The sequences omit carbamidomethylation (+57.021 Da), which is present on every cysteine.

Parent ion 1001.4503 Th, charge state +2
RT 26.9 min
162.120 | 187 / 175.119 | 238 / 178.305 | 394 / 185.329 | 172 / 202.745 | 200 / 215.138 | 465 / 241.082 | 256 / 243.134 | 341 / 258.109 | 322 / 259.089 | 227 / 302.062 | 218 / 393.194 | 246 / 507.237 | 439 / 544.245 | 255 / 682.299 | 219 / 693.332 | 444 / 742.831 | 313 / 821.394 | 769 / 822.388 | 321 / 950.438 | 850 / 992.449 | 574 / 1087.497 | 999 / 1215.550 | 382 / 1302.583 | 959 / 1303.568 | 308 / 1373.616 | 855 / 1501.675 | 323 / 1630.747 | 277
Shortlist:
#1 ELEEQASQHEQSVNSMR (0.99)
Precursor mass error: +0.1 ppm
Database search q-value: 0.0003
Neutral mass: 2000.886 Da
Fragment assignments: y1 = 175.119 | a2 = 215.138 | b2 = 243.134 | int EQ = 258.109 | y3 = 393.194 | y4 = 507.237 | y9++ = 544.245 | b6-H2O = 682.299 | y6 = 693.332 | y13-NH3++ = 742.831 | y7 = 821.394 | y8 = 950.438 | precursor-H2O++ = 992.449 | y9 = 1087.497 | y10 = 1215.550 | y11 = 1302.583 | y12 = 1373.616 | y13 = 1501.675 | y14 = 1630.747

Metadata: Sample conditions: organism: Dichocoenia stokesii; material: coral nubbin (tissue with skeleton). Protease for the digest: trypsin. Spectra from Orbitrap Fusion Lumos.